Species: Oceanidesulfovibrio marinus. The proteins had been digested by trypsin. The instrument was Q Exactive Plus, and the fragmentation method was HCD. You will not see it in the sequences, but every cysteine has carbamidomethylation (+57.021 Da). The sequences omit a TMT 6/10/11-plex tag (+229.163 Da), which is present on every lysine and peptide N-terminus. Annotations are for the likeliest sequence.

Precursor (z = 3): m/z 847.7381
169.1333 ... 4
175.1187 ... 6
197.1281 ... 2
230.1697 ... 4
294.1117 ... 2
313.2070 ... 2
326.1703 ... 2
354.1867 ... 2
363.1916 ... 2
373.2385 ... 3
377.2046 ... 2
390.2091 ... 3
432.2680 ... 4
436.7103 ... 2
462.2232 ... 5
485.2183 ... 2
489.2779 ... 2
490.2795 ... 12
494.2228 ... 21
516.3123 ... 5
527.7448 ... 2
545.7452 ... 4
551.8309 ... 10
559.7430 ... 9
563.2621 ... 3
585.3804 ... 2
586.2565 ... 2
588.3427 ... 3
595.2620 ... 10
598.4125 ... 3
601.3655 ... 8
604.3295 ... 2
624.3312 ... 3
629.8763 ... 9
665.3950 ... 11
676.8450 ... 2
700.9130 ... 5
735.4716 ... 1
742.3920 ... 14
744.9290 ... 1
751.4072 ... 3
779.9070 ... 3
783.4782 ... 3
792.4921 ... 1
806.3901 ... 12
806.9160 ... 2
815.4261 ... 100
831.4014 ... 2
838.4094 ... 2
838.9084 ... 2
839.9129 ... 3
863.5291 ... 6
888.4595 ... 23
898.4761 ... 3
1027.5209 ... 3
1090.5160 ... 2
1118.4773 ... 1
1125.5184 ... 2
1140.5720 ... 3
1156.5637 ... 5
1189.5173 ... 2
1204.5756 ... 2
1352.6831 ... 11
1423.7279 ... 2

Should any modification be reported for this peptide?
Yes - oxidation on M6.

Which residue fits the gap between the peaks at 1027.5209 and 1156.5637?
For a gap of 129.0428, the match is glutamate (E), with residue mass 129.0426.

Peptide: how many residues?
Peptide length = 20 residues.

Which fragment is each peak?
175.1187 = y1 +R | 390.2091 = y3 +SQ | 489.2779 = y4 +V | 588.3427 = y5 +V | 751.4072 = y6 +Y | 898.4761 = y7 +F | 1027.5209 = y8 +E | 1156.5637 = y9 +E | 1352.6831 = y11 +PV | 676.8450 = y11++ | 1423.7279 = y12 +A | 624.3312 = b4 | 363.1916 = b5++ +T | 436.7103 = b6++ +M[Oxidation] | 494.2228 = b7++ +D | 1118.4773 = b8 +M | 559.7430 = b8++ | 1189.5173 = b9 +A | 595.2620 = b9++ | 354.1867 = b5-H2O++ | 485.2183 = b7-H2O++ | 1125.5184 = b9-CH4SO | 586.2565 = b9-H2O++ | 326.1703 = int. PVE | 230.1697 = intact tag

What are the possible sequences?
EAGHTM[Oxidation]DMAPVEEFYVVSQR
Confidence: 98%